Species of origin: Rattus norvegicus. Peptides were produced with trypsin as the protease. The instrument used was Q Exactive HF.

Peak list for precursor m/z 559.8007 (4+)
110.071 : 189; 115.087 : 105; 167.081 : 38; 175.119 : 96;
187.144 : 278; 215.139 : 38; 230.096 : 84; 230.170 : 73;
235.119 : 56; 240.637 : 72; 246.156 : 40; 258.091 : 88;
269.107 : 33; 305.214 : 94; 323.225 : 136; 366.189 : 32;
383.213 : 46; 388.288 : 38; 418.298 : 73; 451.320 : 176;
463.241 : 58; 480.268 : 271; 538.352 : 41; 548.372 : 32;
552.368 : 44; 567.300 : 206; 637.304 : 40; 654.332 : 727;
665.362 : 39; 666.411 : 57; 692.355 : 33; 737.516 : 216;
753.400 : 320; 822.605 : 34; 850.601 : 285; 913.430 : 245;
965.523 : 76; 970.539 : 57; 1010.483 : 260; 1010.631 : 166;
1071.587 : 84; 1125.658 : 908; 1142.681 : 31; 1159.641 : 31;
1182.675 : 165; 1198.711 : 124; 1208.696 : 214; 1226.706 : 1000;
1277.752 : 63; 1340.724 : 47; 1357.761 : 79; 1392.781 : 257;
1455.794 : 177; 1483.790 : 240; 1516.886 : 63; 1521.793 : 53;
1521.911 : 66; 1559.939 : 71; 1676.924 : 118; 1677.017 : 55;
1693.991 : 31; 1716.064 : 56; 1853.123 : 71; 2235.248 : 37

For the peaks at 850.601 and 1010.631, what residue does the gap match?
Subtraction gives 160.030, which matches the residue mass of cysteine (C) with carbamidomethylation (160.031).

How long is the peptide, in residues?
The peptide is 14 residues long.

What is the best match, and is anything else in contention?
(tmtpro)-K(tmtpro)LC(cam)DTPC(cam)VSSPHAR
Reliability: 0.99

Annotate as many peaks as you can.
110.071 → imm. H
175.119 → y1
230.096 → internal PC(cam)-CO
235.119 → internal PH
240.637 → y4++
246.156 → y2
258.091 → internal PC(cam)
305.214 → tag ion
366.189 → y3-NH3
383.213 → y3
463.241 → y4-NH3
480.268 → y4
567.300 → y5
637.304 → y6-NH3
654.332 → y6
737.516 → b1
753.400 → y7
822.605 → a2
850.601 → b2
913.430 → y8
1010.483 → y9
1010.631 → b3
1125.658 → b4
1198.711 → a5
1208.696 → b5-H2O
1226.706 → b5
1455.794 → a7
1483.790 → b7

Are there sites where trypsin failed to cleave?
1: after K1.

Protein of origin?
Chondroitin sulfate proteoglycan 5 (Cspg5, Q9ERQ6), residues 494 to 507.

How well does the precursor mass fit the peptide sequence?
Calculation gives m/z 559.8010, hence an error of -0.6 ppm.